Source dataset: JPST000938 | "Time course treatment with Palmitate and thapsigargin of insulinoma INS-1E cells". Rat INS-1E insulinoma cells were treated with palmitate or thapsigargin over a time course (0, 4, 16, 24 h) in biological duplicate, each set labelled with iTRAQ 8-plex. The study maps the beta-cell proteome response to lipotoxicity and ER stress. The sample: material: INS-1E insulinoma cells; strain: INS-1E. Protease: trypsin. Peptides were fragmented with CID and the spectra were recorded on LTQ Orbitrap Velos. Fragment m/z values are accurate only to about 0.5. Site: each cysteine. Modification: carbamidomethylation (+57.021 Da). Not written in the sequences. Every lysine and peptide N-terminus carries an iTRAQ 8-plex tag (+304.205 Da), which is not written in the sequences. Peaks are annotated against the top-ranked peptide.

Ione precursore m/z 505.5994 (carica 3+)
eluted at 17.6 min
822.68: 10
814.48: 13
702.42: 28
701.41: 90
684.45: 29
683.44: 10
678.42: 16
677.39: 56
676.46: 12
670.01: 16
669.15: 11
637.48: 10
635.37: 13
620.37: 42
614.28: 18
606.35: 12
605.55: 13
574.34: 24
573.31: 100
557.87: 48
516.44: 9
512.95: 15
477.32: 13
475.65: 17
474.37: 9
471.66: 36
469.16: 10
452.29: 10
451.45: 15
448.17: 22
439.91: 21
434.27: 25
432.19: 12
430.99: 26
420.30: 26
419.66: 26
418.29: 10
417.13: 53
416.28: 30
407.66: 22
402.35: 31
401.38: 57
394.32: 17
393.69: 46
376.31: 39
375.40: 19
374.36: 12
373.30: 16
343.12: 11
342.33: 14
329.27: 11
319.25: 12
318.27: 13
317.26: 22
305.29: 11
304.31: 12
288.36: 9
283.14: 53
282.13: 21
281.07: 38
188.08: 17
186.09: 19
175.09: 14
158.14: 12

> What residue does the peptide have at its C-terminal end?
Arginine (R).

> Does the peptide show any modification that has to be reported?
No, none.

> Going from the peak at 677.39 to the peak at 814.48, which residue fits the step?
Observed 137.09, residue mass 137.06, matched to histidine (H).

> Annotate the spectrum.
y1 175.09; y2 288.36; y3 401.38; y4 516.44; y5 573.31; y6 701.41; y9^2+ 512.95; b1 376.31; b3 620.37; b4 677.39; b5 814.48; b5^2+ 407.66; b6^2+ 471.66; b8^2+ 557.87; b9^2+ 614.28; y1-NH3 158.14; y5 isotope 574.34; b4 isotope 678.42; y6 isotope 702.42

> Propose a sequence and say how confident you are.
ADEGHQGDLLR (prob. 99%)

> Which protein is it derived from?
Bromodomain PHD finger transcription factor (Bptf, A0A8I5ZVH2, Rattus norvegicus), residues 1249 to 1259.

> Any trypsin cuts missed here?
It has none.